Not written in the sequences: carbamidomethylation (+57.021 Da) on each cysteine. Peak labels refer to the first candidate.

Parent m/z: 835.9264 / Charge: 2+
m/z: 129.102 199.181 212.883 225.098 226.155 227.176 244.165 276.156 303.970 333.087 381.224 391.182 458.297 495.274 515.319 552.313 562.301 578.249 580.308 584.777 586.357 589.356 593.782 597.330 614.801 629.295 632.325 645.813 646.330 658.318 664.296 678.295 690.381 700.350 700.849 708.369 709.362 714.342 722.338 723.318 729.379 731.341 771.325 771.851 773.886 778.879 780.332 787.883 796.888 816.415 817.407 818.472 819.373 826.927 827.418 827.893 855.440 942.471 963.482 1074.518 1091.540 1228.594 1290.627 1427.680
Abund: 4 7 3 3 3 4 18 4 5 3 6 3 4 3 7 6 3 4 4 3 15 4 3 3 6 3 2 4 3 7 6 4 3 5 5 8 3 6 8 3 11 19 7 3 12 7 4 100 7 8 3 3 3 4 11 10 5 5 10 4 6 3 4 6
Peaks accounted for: y2 +PK = 244.165, y3 +H = 381.224, y4 +N = 495.274, y5 +H = 632.325, y6 +P = 729.379, y7 +S = 816.415, y8 +F = 963.482, y9 +Q = 1091.540, y10 +H = 1228.594, y10++ = 614.801, y11++ +S = 658.318, b2 +IL = 227.176, b5 +ESH = 580.308, b6 +Q = 708.369, b7 +F = 855.440, b8 +S = 942.471, b11 +PHN = 1290.627, b11++ = 645.813, b12 +H = 1427.680, b12++ = 714.342, y1-H2O = 129.102, y2-H2O = 226.155, y9-NH3 = 1074.518, b5-H2O = 562.301, a2 = 199.181, a5 = 552.313, precursor-H2O++ = 826.927, precursor-NH3++ = 827.418
Best candidate: ILESHQFSPHNHPK
P(correct): 99%
Matched intensity: 37% | Bond coverage: 11 of 13 | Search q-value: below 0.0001 | Taxon: Homo sapiens | Residues whose order the peaks leave open: P13-K14

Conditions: The sample derives from Homo sapiens. The sample: run type: blank. Peptides were generated by digestion with trypsin. Fragmentation was carried out by HCD, with Q Exactive HF as the instrument.